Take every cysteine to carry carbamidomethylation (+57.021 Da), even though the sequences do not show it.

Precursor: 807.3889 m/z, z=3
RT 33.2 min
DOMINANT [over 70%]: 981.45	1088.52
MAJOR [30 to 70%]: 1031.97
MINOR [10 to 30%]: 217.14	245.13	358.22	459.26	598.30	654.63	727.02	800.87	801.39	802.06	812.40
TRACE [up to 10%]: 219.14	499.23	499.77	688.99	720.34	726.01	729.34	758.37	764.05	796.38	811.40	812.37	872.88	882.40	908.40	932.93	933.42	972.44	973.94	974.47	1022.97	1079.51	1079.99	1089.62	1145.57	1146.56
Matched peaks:
598.30 y5
811.40 y7 +NV
974.47 y8 +Y
800.87 y13++
882.40 y14++ +Y
932.93 y15++ +T
981.45 y16++ +P
1031.97 y17++ +T
1088.52 y18++ +L
726.01 y18+++
245.13 b2 +MI
358.22 b3 +L
459.26 b4 +T
972.44 y16-H2O++
1022.97 y17-H2O++
1079.51 y18-H2O++
1079.99 y18-NH3++
796.38 b13-H2O++
217.14 a2
801.39 parent-H2O+++
499.23 int(PTYH)
729.34 int(PTYHVM)
Interpretation: MILTPTYHVMQMYNVHQDAK (prob. 90%)
Molecular formula: C107H166N28O30S3 | Matched intensity: 73% | Residues the ladder does not order: M1-I2, H8-M12, N14-V15, H16-K20

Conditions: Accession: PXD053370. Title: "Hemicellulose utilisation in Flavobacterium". The sample is from Flavobacterium sp. F52. Proteolysis: trypsin. Data acquired on Orbitrap Fusion.